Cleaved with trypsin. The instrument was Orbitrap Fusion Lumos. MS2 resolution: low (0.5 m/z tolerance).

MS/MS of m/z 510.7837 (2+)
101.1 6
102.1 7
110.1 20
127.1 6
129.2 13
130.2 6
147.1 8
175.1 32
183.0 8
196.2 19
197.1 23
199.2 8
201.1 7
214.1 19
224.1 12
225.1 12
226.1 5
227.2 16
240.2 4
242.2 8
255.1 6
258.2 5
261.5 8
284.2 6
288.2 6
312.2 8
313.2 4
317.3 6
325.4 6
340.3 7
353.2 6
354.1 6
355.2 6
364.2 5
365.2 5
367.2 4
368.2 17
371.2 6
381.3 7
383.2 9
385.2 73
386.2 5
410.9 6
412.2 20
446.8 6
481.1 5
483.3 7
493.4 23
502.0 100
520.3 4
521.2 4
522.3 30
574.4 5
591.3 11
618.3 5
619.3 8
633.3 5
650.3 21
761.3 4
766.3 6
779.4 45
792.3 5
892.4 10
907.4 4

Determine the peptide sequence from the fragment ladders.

Neutral precursor mass: 1019.553 Da, from m/z 510.7837 at charge 2+.

y series, read from the C-terminus, starting from water plus a proton (19.018):
y1 175.1: +156.1 = R
y2 288.2: +113.1 = L/I
y3 385.2: +97.0 = P
y4 522.3: +137.1 = H
y5 650.3: +128.0 = K/Q
y6 779.4: +129.1 = E
y7 892.4: +113.0 = L/I
From the final y ion to the whole peptide (MH+): 128.2 = K/Q

The b ions, taken from the N-terminus, build up from a proton (1.007):
b2 242.2: +241.2 = perhaps K/Q + L/I (order unknown)
b3 371.2: +129.0 = E

The peptide in the match is QLEQHPLR, at 1019.551 Da by calculation. The ladders do not distinguish L from I or K from Q.

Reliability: 0.99
Fragment matches:
* 175.1 = y1 +R
* 288.2 = y2 +L
* 385.2 = y3 +P
* 522.3 = y4 +H
* 261.5 = y4^2
* 650.3 = y5 +Q
* 779.4 = y6 +E
* 892.4 = y7 +L
* 446.8 = y7^2
* 242.2 = b2 +QL
* 371.2 = b3 +E
* 368.2 = y3-NH3
* 633.3 = y5-NH3
* 761.3 = y6-H2O
* 224.1 = b2-H2O
* 353.2 = b3-H2O
* 354.1 = b3-NH3
* 618.3 = b5-H2O
* 619.3 = b5-NH3
* 101.1 = a1
* 214.1 = a2
* 502.0 = prec-H2O^2
* 110.1 = immonium H
* 386.2 = y3 13C